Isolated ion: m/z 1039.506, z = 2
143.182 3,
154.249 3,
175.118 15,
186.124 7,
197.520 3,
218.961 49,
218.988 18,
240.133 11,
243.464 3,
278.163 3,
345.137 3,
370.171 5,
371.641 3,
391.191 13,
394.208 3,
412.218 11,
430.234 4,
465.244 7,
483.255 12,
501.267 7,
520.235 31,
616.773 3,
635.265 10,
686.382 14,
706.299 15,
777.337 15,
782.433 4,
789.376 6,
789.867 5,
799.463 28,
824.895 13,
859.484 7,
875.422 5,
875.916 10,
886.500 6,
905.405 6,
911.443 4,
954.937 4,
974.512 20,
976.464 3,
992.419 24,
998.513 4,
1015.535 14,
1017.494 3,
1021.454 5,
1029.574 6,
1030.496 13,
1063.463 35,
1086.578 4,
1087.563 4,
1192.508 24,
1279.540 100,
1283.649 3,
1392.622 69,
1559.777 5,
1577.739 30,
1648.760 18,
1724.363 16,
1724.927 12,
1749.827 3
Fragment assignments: 175.12 = y1 +R; 391.19 = y3 +SE; 520.24 = y4 +E; 635.27 = y5 +D; 706.30 = y6 +A; 777.34 = y7 +A; 905.41 = y8 +Q; 992.42 = y9 +S; 1063.46 = y10 +A; 1192.51 = y11 +E; 1279.54 = y12 +S; 1392.62 = y13 +L; 1577.74 = y14 +K(cam); 789.38 = y14++; 1648.76 = y15 +A; 824.90 = y15++; 1749.83 = y16 +T; 875.42 = y16++; 430.23 = b5; 501.27 = b6 +A; 686.38 = b7 +K(cam); 799.46 = b8 +L; 886.50 = b9 +S; 1015.54 = b10 +E; 1086.58 = b11 +A; 240.13 = b3-H2O; 412.22 = b5-H2O; 483.26 = b6-H2O; 782.43 = b8-NH3; 998.51 = b10-NH3; 1283.65 = b13-H2O; 1030.50 = precursor-H2O++; 875.92 = y16++ isotope
Leading candidate: LGSATAK(cam)LSEASQAADESER
Match probability: 90%
Modifications: carbamidomethylation on K7; Chemical formula: C83H140N26O36; Theoretical neutral mass: 2076.9924 Da; Bond coverage: 15 of 19; Precursor neutral mass: 2076.997 Da

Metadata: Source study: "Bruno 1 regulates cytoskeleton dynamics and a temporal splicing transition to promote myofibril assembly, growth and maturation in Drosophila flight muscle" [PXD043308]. Organism of origin: Drosophila melanogaster. Experimental condition: material: flight muscle. Proteolysis was carried out with trypsin. Spectra were recorded on Q Exactive HF using HCD fragmentation.